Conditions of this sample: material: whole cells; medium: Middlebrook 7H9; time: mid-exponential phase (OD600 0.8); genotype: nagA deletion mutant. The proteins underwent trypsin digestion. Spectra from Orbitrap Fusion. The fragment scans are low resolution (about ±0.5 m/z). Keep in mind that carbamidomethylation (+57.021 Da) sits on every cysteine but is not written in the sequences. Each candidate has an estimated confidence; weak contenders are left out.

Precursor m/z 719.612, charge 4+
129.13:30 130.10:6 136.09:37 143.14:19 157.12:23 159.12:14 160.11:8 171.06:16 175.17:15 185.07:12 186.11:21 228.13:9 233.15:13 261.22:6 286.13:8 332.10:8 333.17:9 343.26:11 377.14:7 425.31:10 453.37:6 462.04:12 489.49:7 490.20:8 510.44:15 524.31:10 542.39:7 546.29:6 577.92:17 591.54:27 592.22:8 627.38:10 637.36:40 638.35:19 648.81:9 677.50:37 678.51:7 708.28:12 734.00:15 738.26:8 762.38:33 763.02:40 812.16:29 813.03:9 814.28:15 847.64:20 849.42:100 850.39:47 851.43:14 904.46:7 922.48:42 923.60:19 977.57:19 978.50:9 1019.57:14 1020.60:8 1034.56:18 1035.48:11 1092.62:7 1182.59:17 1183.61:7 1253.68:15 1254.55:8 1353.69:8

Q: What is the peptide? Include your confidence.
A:
* ALSDLHAVDPYAVGLGDFGKPDGYLER (confidence 0.99)

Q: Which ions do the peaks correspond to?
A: 175.17 = y1 | 849.42 = y7 | 425.31 = y7^2 | 977.57 = y8 | 1034.56 = y9 | 591.54 = y10^2 | 648.81 = y11^2 | 1353.69 = y12 | 734.00 = y13^2 | 812.16 = y15^2 | 847.64 = y16^2 | 185.07 = b2 | 708.28 = b7 | 922.48 = b9 | 462.04 = b9^2 | 1019.57 = b10 | 510.44 = b10^2 | 1182.59 = b11 | 1253.68 = b12 | 627.38 = b12^2 | 286.13 = y2-H2O | 904.46 = b9-H2O | 157.12 = a2 or y1-H2O | 637.36 = y5 or b6 | 762.38 = y14^2 or b15^2 | 136.09 = imm Y | 850.39 = y7 13C | 923.60 = b9 13C | 978.50 = y8 13C | 1020.60 = b10 13C | 1035.48 = y9 13C | 1183.61 = b11 13C | 1254.55 = b12 13C

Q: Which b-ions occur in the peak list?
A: b2, b7, b9, b10, b11 and b12.